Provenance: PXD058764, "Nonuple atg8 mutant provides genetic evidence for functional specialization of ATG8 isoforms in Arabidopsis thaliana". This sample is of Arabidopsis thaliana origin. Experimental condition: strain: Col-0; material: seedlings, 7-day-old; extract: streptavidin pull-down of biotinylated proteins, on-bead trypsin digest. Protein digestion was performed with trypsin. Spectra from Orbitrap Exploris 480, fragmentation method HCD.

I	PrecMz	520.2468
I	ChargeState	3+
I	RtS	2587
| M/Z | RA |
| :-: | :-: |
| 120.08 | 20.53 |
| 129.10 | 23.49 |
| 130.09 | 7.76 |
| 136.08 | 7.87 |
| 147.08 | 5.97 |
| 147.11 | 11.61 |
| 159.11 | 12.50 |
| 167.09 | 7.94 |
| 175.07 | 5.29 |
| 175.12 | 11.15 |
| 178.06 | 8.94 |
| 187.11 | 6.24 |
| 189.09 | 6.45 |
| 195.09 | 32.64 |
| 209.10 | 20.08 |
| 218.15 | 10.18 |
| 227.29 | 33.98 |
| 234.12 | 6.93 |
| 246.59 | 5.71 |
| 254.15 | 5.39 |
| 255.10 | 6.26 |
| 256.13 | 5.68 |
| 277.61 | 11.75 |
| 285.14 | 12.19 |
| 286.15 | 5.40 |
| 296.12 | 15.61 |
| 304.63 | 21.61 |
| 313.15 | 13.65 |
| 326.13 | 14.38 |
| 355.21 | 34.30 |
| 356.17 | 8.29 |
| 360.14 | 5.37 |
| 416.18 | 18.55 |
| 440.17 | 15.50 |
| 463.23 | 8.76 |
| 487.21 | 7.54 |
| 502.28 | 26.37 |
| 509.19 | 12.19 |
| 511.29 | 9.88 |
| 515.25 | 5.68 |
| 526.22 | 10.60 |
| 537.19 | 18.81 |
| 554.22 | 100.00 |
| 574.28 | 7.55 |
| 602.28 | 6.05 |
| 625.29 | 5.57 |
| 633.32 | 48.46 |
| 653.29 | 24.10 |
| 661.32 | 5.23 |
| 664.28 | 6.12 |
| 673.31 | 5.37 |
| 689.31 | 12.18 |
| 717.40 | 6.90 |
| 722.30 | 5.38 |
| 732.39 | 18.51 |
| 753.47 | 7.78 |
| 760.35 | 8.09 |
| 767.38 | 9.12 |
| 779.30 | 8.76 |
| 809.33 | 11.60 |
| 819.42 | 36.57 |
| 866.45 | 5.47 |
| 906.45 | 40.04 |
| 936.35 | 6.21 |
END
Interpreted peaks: 120.08 immonium F, 129.10 y1-H2O, 130.09 y1-NH3, 147.08 int. SS-CO, 147.11 y1, 159.11 int. VS-CO, 167.09 a2, 175.07 int. SS, 187.11 int. VS, 195.09 b2, 209.10 int. HA, 218.15 y2, 277.61 b5++, 285.14 int. FH, 326.13 b3, 355.21 y3, 356.17 int. FHA, 360.14 int. MNN, 416.18 int. MFH, 440.17 b4, 487.21 int. MFHA, 502.28 y4, 515.25 int. VMFH, 526.22 a5, 537.19 b5-NH3, 554.22 b5, 625.29 a6, 633.32 y5, 653.29 b6, 722.30 b7-H2O, 732.39 y6, 809.33 b8-H2O, 819.42 y7, 906.45 y8
Proposed sequence: GHMNNVSSVMFHAK
Chance of being right: 99%
Alternative assignments: nothing close
Formula: C66H103N21O19S2
Error: +0.3 ppm
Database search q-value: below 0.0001
Observed mass: 1557.719 Da